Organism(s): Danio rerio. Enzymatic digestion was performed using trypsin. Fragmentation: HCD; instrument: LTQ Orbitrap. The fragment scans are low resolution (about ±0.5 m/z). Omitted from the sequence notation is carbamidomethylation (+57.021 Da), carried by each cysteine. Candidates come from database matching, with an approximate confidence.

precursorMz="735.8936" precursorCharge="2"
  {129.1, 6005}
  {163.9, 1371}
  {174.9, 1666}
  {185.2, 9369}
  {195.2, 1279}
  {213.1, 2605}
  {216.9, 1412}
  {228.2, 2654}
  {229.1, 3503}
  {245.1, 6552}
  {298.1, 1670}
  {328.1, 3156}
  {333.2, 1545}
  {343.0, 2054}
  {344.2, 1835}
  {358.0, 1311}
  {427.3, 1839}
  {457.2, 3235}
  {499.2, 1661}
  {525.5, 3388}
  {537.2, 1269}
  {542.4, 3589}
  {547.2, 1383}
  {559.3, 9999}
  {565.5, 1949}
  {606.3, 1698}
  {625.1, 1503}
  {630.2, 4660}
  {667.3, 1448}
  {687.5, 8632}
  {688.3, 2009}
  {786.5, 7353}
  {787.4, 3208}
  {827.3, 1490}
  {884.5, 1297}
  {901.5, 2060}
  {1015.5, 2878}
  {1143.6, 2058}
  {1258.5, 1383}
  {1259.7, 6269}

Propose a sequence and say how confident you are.
[Delta:H(2)C(2)]-ASLEGLEDAVALTR, 0.90

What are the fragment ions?
y1 (174.9) | b2 (185.2) | b3 (298.1) | b4 (427.3) | y5-NH3 (542.4) | y5 (559.3) | y6 (630.2) | y13(2+) (687.5) | a9 (884.5)

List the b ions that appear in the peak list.
b2, b3 and b4.

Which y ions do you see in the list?
y1, y5, y6 and y13.

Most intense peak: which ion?
m/z 559.3 is assigned as y5, that is, the last 5 residues (VALTR), charge 1+.

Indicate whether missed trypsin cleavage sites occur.
No.